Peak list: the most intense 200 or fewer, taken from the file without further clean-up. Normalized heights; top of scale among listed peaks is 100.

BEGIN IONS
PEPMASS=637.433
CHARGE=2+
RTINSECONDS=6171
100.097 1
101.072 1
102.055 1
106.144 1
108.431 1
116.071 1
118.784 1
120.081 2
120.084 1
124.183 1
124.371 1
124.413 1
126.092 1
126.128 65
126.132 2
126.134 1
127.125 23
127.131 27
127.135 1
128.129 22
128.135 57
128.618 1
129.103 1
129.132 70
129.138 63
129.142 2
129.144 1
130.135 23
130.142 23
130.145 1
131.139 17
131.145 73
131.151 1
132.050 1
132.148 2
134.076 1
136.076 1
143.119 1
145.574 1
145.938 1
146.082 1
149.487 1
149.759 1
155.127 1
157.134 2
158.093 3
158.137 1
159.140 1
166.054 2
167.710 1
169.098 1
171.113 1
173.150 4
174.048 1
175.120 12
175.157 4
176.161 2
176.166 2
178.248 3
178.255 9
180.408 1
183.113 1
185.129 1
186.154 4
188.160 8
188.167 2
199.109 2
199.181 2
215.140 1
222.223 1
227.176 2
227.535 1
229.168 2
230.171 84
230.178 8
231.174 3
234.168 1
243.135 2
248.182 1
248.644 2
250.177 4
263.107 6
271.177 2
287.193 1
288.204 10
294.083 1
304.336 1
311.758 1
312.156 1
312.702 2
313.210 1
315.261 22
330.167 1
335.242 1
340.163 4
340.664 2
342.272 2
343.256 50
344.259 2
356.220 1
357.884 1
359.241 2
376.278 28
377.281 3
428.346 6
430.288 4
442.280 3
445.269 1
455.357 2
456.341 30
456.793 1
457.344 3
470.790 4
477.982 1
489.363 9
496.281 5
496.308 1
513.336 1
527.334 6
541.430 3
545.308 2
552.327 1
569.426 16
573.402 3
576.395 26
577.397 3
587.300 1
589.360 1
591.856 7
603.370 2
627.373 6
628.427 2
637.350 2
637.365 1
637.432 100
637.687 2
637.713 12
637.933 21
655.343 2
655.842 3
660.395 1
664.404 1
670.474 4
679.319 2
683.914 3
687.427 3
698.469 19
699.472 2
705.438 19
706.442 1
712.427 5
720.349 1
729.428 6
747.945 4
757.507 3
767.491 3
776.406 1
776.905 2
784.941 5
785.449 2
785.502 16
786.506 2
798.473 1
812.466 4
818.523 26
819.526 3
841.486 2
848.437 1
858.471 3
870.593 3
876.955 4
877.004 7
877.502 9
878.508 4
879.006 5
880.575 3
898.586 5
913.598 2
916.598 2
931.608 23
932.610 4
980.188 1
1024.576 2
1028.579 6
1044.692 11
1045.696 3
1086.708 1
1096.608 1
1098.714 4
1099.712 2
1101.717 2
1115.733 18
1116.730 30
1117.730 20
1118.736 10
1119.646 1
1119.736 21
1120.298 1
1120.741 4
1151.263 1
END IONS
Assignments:
* 376.28 = y1 +K[TMT6plex]
* 489.36 = y2 +L
* 576.40 = y3 +S
* 705.44 = y4 +E
* 818.52 = y5 +L
* 931.61 = y6 +L
* 343.26 = b1 +[TMT6plex]-L
* 456.34 = b2 +L
* 569.43 = b3 +L
* 698.47 = b4 +E
* 785.50 = b5 +S
* 898.59 = b6 +L
* 687.43 = y4-H2O
* 913.60 = y6-H2O
* 767.49 = b5-H2O
* 880.58 = b6-H2O
* 315.26 = a1
* 428.35 = a2
* 541.43 = a3
* 670.47 = a4
* 757.51 = a5
* 870.59 = a6
* 628.43 = prec-H2O++
* 637.43 = prec++
* 199.18 = int. LL-CO
* 215.14 = int. LE-CO
* 227.18 = int. LL
* 243.14 = int. LE
* 312.16 = int. LES-H2O
* 330.17 = int. LES
* 356.22 = int. LLE
* 102.06 = immonium E
* 230.17 = tag ion
* 126.13 = reporter
* 126.13 = reporter
* 126.13 = reporter
* 127.13 = reporter
* 127.13 = reporter
* 127.14 = reporter
* 128.13 = reporter
* 128.14 = reporter
* 129.13 = reporter
* 129.14 = reporter
* 129.14 = reporter
* 129.14 = reporter
* 130.14 = reporter
* 130.14 = reporter
* 130.15 = reporter
* 131.14 = reporter
* 131.15 = reporter
* 131.15 = reporter
* 132.15 = reporter 13C
* 231.17 = tag ion 13C
* 344.26 = b1 13C
* 377.28 = y1 13C
* 457.34 = b2 13C
* 577.40 = y3 13C
* 637.93 = prec++ 13C
* 699.47 = b4 13C
* 706.44 = y4 13C
* 786.51 = b5 13C
* 819.53 = y5 13C
* 932.61 = y6 13C
Best hit: [TMT6plex]-LLLESLK[TMT6plex], probability 0.80; alternatively [TMT6plex]-LILESLK[TMT6plex], probability 0.20

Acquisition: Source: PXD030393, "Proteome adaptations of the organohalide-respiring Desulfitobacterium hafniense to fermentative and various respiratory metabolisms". Biological source: Desulfitobacterium hafniense DCB-2. Sample conditions: strain: DCB-2; material: cells; extract: OFF-Gel peptide fraction; fraction: 07. Cleavage enzyme: trypsin. Instrument: Orbitrap Fusion Lumos (fragmentation by HCD).